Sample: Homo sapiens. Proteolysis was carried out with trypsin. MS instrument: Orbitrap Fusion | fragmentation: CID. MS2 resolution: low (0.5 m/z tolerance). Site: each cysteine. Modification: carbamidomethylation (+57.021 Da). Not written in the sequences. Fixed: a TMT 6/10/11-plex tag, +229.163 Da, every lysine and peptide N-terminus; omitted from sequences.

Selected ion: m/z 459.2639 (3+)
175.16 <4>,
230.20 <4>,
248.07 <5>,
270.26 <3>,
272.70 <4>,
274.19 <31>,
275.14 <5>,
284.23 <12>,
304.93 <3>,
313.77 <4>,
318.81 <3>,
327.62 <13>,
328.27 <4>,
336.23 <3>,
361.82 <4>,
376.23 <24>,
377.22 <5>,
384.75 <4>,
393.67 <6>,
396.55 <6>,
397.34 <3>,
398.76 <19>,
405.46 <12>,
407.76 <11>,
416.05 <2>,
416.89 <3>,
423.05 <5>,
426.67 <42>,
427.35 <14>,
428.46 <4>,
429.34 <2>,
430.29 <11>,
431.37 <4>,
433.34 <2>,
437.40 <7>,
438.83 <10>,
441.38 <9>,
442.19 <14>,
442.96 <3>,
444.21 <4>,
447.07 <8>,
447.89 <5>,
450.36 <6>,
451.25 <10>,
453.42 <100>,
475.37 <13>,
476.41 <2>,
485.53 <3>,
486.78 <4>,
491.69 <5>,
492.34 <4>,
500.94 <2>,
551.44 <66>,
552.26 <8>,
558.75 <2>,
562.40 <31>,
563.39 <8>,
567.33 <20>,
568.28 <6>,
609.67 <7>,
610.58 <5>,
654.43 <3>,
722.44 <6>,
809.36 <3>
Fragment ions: 453.42 = precursor-H2O^3, 562.40 = y3, 376.23 = y1, 567.33 = b3, 398.76 = b5-H2O^2, 442.19 = b6-H2O^2, 475.37 = y2, 327.62 = b4^2, 284.23 = b3^2, 405.46 = y5^2, 407.76 = b5^2, 430.29 = b2, 451.25 = b6^2, 563.39 = y3 iso1, 568.28 = b3 iso1, 722.44 = y4, 377.22 = y1 iso1, 361.82 = y4^2, 431.37 = b2 iso1, 654.43 = b4, 809.36 = y5, 476.41 = y2 iso1
Assignment: SLHSCSVK
Confidence in the match: 0.99
Other candidates: none found
Molecular formula: C53[13C]8H104N14[15N]2O17S | Calculated mass: 1374.7695 Da | Mass error: +0.3 ppm | Intensity explained: 50% | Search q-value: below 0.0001 | From protein: Nuclear factor of activated T-cells 5 (NFAT5, O94916) | Protein's organism: Homo sapiens | Residues whose order the peaks leave open: S1-L2